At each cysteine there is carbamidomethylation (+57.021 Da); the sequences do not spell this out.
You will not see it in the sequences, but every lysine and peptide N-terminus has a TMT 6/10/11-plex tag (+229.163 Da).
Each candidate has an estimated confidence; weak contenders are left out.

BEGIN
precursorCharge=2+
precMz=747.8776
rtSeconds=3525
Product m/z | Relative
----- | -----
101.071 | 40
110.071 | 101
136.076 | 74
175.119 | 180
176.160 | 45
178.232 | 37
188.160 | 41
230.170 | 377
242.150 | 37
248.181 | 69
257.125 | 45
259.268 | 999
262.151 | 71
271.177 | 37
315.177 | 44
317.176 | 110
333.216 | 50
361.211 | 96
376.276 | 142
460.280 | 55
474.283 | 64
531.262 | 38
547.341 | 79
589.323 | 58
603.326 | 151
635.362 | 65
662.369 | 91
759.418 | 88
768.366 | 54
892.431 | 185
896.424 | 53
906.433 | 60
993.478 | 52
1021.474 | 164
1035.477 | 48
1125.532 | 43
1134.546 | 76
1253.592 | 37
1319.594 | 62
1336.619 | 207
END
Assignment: MVETSDEWIR [99%]
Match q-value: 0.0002 | Protein match: Beta-ketoacyl-[acyl-carrier-protein] synthase III 1 (fabHA, O34746) | Species: Bacillus subtilis | Observed mass: 1493.741 Da
Assignments: y1 at 175.119; y3 at 474.283; y4 at 603.326; y7 at 906.433; y8 at 1035.477; y9 at 1134.546; b1 at 361.211; b2 at 460.280; b3 at 589.323; b6 at 892.431; b7 at 1021.474; y2-NH3 at 271.177; a1 at 333.216; a7 at 993.478; whole tag at 230.170

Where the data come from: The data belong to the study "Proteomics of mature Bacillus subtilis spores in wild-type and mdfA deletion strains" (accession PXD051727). Species of origin: Bacillus subtilis PY79. Sample details: strain: PY79; material: mature spores; extract: high pH reversed-phase peptide fraction; fraction: 2. Cleaved with trypsin. MS instrument: Orbitrap Fusion.